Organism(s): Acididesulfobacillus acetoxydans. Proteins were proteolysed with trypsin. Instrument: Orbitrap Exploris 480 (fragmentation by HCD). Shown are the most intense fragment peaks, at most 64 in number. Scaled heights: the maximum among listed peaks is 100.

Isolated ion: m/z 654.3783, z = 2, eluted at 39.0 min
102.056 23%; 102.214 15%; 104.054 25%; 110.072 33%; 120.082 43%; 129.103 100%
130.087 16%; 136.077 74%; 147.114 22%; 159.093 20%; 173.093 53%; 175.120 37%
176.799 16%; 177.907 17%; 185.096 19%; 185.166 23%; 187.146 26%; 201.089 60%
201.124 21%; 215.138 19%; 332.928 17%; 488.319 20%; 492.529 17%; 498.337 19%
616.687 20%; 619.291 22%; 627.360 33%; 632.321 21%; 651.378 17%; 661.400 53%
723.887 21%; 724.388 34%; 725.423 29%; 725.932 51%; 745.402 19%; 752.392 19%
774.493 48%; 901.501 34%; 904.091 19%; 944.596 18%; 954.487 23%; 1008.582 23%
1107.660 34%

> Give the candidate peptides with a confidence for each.
1. AEYGLLYPLLR, 0.99

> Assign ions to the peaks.
Imm-E (102.056), Imm-Y (136.077), a2 (173.093), y1 (175.120), b2 (201.089), y4 (498.337), y5 (661.400), y6 (774.493), y8 (944.596), y9 (1107.660)

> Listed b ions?
b2.

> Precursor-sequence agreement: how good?
Using the theoretical m/z of 654.3715, one obtains an error of +10.3 ppm.

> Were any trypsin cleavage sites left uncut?
Missed sites: 0.

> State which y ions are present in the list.
y1, y4, y5, y6, y8 and y9.